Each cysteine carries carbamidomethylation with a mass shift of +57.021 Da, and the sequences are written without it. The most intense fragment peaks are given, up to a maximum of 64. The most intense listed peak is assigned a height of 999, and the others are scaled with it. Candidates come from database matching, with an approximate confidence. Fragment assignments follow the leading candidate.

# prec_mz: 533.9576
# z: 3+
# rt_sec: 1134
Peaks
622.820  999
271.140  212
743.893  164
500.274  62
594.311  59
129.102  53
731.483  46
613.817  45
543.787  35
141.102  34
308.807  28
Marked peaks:
500.274: y9++
543.787: y10++
594.311: y11++
622.820: y12++
743.893: y13++
613.817: y12-H2O++
Interpretation: LK[GG]GTSPSSATRPQR
Posterior probability: 0.90
Elemental formula: C65H114N24O23 | Calculated monoisotopic mass: 1598.8489 Da | Intensity explained: 78% | Bond coverage: 5 of 13 | Protein: Nuclear pore complex protein Nup93 (Nup93, Q8BJ71) | Protein positions: 763-776 | Protein's organism: Mus musculus | Residues the ladder does not order: P6-R14

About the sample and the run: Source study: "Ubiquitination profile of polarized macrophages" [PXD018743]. Sample species: Mus musculus. Experimental condition: material: macrophages; treatment: interleukin-4; extract: K-ε-GG ubiquitin remnant peptide enrichment. Digestion protease: trypsin. Instrument: Q Exactive, HCD.